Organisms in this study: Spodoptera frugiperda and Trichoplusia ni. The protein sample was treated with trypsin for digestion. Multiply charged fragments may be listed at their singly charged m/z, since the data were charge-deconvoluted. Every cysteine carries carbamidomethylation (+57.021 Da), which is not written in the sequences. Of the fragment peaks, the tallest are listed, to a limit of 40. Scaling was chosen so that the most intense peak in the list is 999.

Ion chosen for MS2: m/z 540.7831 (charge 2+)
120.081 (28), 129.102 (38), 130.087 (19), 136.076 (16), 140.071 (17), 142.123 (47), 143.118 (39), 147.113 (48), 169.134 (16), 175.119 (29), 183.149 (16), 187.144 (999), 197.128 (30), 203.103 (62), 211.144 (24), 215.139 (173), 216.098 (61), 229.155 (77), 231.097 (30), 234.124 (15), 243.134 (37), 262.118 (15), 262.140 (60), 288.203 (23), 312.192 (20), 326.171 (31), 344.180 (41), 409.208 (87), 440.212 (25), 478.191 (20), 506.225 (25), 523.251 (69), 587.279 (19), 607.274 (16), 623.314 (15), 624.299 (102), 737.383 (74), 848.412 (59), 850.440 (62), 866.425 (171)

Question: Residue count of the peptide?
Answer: Residues: 9.

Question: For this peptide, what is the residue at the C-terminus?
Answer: K, lysine.

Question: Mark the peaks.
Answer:
immonium F 120.081
y1-H2O 129.102
y1-NH3 130.087
y1 147.113
a2 187.144
b2-H2O 197.128
b2 215.139
internal-TN 216.098
internal-NF-CO 234.124
internal-IE 243.134
internal-NF 262.118
y2 262.140
b3-H2O 326.171
b3 344.180
y3 409.208
internal-TNFD 478.191
y4-NH3 506.225
y4 523.251
y5-NH3 607.274
y5 624.299
y6 737.383
y7-H2O 848.412
y7 866.425

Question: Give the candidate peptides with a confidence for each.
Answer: TIELTNFDK
Reliability: 0.99

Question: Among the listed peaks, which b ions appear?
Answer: b2 and b3.